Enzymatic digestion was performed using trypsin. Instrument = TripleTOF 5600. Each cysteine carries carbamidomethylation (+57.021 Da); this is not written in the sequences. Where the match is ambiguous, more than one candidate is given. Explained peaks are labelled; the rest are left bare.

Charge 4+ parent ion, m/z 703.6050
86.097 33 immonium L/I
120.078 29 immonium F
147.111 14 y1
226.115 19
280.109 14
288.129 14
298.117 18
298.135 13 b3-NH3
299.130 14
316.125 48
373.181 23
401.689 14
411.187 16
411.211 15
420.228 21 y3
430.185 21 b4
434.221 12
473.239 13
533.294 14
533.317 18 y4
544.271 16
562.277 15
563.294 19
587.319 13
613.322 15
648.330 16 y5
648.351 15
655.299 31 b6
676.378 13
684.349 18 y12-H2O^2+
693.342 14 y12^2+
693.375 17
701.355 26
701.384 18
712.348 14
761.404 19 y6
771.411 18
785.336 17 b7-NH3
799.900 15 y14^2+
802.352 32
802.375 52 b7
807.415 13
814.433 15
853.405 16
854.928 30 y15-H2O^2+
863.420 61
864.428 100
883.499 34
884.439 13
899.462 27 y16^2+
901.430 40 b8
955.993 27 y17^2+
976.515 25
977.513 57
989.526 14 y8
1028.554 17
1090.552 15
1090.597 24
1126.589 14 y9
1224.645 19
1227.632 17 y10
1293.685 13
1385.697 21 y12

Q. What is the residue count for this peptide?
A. Residue count: 25.

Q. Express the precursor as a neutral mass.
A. 2810.391 Da, calculated as (m/z − 1.00728) × 4.

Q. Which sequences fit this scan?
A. {"LNSDPQFVLAQNVGTTHDLLDICLK": "99%"}

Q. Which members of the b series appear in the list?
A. b4, b6, b7 and b8.